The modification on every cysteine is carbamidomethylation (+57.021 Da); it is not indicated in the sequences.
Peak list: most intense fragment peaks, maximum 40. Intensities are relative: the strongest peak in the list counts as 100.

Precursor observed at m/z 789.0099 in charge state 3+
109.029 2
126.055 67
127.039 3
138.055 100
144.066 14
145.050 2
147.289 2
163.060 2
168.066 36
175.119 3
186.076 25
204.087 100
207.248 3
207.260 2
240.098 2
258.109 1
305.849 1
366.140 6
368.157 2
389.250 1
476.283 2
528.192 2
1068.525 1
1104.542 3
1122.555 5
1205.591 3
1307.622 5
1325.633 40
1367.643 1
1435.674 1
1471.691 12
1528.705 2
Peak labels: 138.055 -> HexNAc fragment | 204.087 -> HexNAc | 1325.633 -> Y1 | 168.066 -> HexNAc-2H2O | 186.076 -> HexNAc-H2O | 144.066 -> HexNAc fragment | 1471.691 -> Y1+Fuc | 366.140 -> HexHexNAc | 1122.555 -> Y0 | 175.119 -> y1 | 368.157 -> b3-H2O | 240.098 -> b2-H2O | 1528.705 -> Y2 | 476.283 -> y4 | 528.192 -> Hex2HexNAc | 389.250 -> y3 | 258.109 -> b2
Call: EQQFN[+1241.4545]STIR as its M+1 isotope [probable, 90%]
PTMs: an N-glycan of composition HexNAc3Hex3Fuc1 on N5; Monoisotopic mass: 2363.0010 Da; Matched intensity: 78%; Cleavages seen: 4 of 8; Precursor neutral mass: 2364.008 Da (M+1 peak)

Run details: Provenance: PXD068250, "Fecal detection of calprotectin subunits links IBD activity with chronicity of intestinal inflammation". The sample was taken from Homo sapiens. The study examines the configurations (dimers versus heterotetramer) and functions of the calprotectin subunits S100A8 and S100A9 in inflammatory bowel disease. Stool from patients with active IBD was used for co-immunoprecipitation with S100A8 or S100A9 antibodies to define their protein interaction partners, and size-exclusion fractions of stool and recombinant proteins were analysed by LC-MS/MS. Cleavage enzyme: trypsin. Setup: Orbitrap Eclipse, HCD.